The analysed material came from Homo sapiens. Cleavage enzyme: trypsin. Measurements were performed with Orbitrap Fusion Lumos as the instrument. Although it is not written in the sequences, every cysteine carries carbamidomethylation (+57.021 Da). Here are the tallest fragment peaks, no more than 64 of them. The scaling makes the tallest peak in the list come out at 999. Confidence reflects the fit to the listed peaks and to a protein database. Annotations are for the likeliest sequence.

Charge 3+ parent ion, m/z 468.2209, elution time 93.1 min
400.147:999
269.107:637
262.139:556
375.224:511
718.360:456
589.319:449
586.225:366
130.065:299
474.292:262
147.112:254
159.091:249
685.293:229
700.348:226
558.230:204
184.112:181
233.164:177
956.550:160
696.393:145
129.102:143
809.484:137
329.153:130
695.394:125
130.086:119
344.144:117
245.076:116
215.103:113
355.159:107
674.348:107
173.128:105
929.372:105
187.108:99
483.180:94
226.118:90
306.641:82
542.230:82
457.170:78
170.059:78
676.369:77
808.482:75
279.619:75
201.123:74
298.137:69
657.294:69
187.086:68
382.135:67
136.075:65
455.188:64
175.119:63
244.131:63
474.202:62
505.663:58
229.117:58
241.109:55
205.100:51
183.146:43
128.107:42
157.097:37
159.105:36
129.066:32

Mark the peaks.
y1 +K (147.112), y2 +D (262.139), y3 +L (375.224), y4 +V (474.292), y5 +D (589.319), y6 +E (718.360), b2 +MH (269.107), b3 +M (400.147), b4 +W (586.225), b5 +V (685.293), b7 +ED (929.372), y1-H2O (129.102), y1-NH3 (130.086), y2-H2O (244.131), y6-H2O (700.348), b3-H2O (382.135), a2 (241.109), a4 (558.230), int. DV-CO (187.108), int. VE-CO (201.123), int. DV (215.103), int. VE (229.117), int. ED (245.076), int. VED (344.144), int. HMW (455.188), immonium W (159.091)

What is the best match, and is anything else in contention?
#1 MHMWVEDVLDK (prob. 99%)

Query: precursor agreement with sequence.
Error in ppm: -0.9 (calculated m/z 468.2213).

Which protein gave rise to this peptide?
Prenylcysteine oxidase 1 (PCYOX1, Q9UHG3), residues 152 to 162.

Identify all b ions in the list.
b2, b3, b4, b5 and b7.

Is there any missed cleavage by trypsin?
It has none.